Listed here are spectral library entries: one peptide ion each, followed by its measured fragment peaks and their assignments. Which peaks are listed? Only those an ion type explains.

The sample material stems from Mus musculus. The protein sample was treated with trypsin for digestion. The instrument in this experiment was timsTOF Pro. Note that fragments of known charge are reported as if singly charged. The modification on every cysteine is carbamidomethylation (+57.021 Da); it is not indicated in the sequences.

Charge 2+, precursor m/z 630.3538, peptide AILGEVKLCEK
436.1845|39 = y_3
444.2337|38 = y_7-H2O 2+
453.2425|61 = y_7 2+
501.2820|41 = int(VKLC)
549.2646|435 = y_4
594.8274|92 = y_10 2+
659.3500|50 = y_5-H2O
677.3598|316 = y_5
711.4404|29 = b_7
776.4331|265 = y_6
887.4543|30 = y_7-H2O
905.4749|203 = y_7
944.4877|66 = y_8-H2O
962.4984|1000 = y_8
1075.5826|574 = y_9
Assignment confidence: secure

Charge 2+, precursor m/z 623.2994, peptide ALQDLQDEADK
428.2120|212 = b_4
522.2329|428 = y_9-H2O 2+
577.2424|1000 = y_5
705.3009|777 = y_6
933.4136|557 = y_8
Assignment confidence: secure

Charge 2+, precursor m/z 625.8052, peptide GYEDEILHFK
294.1748|178 = y_2
350.1312|219 = b_3
431.2357|971 = y_3
442.2357|231 = y_7-H2O 2+
544.3179|472 = y_4
594.2020|857 = b_5
883.4701|238 = y_7-H2O
901.4655|1000 = y_7
1013.4996|236 = y_8-NH3
1030.5214|364 = y_8
Assignment confidence: secure

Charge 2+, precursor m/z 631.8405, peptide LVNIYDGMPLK
327.1971|225 = b_3
336.1161|103 = int(YDG)
357.2490|378 = y_3
488.2882|114 = y_4
545.3101|285 = y_5
660.3415|478 = y_6
823.4032|1000 = y_7
936.4890|345 = y_8
1050.5369|187 = y_9
Assignment confidence: secure